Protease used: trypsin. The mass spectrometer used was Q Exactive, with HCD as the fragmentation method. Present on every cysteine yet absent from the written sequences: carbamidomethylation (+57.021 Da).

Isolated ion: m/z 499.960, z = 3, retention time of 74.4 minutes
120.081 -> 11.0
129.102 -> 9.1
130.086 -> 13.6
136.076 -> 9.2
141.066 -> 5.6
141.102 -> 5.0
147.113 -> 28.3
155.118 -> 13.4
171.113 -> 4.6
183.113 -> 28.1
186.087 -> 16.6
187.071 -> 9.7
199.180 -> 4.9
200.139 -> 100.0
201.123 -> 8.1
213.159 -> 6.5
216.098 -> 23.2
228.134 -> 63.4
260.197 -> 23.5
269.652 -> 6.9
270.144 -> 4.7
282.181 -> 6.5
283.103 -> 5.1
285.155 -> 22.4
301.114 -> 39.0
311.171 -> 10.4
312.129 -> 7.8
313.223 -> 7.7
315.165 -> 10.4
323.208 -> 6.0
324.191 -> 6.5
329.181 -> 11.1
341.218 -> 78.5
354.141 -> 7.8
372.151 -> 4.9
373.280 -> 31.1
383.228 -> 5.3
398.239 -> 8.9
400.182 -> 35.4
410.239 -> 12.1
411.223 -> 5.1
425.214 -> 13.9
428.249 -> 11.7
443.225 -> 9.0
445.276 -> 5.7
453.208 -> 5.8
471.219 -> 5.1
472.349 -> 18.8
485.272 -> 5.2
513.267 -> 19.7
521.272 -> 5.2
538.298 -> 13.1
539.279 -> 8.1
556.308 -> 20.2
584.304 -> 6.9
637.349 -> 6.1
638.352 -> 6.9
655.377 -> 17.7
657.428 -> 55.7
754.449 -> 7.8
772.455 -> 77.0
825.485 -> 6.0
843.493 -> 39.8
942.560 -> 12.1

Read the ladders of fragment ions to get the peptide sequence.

Precursor m/z 499.960, charge 3+, neutral mass 1496.858 Da.

y series from the C-terminal end, starting value H2O + H+ (19.018):
y1 147.113: +128.095 = K
y2 260.197: +113.084 = L/I
y3 373.280: +113.083 = L/I
y4 472.349: +99.069 = V
y6 657.428: +185.079 = tentatively A + N, or G + Q, order unknown
y7 772.455: +115.027 = maybe D
y8 843.493: +71.038 = A
y9 942.560: +99.067 = V
Difference between MH+ and the last y ion: 555.31 = an unresolved gap

b series | from N-terminus | start H+ (1.007):
b2 228.134: +227.127 = tentatively A + R, or L/I + N, or Q + V, order unknown
b3 341.218: +113.084 = L/I
b4 428.249: +87.031 = S
b5 556.308: +128.059 = Q
b6 655.377: +99.069 = V

These singly charged ions give only part of the sequence: <227.127>LSQVA<115.027><185.079>VLLK. Read L as L or I.

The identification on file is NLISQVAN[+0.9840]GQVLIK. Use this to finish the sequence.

Gap 227.127 -> NL (227.127)
Gap 115.027 -> N[+0.9840] (115.027)
Gap 185.079 -> GQ (185.080)
The peptide's calculated mass is 1496.856 Da.

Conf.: 99%
Assigned peaks: 147.113 = y1 | 260.197 = y2 | 373.280 = y3 | 472.349 = y4 | 657.428 = y6 | 772.455 = y7 | 843.493 = y8 | 942.560 = y9 | 228.134 = b2 | 341.218 = b3 | 428.249 = b4 | 556.308 = b5 | 655.377 = b6 | 129.102 = y1-H2O | 130.086 = y1-NH3 | 323.208 = b3-H2O | 324.191 = b3-NH3 | 410.239 = b4-H2O | 411.223 = b4-NH3 | 538.298 = b5-H2O | 539.279 = b5-NH3 | 638.352 = b6-NH3 | 200.139 = a2 | 313.223 = a3 | 171.113 = internal VA | 183.113 = internal IS-H2O | 186.087 = internal GQ | 187.071 = internal AN[+0.9840] | 201.123 = internal IS | 213.159 = internal VL | 216.098 = internal SQ | 285.155 = internal GQV | 301.114 = internal N[+0.9840]GQ | 311.171 = internal ISQ-H2O | 315.165 = internal SQV | 329.181 = internal ISQ | 372.151 = internal AN[+0.9840]GQ | 398.239 = internal GQVL | 400.182 = internal N[+0.9840]GQV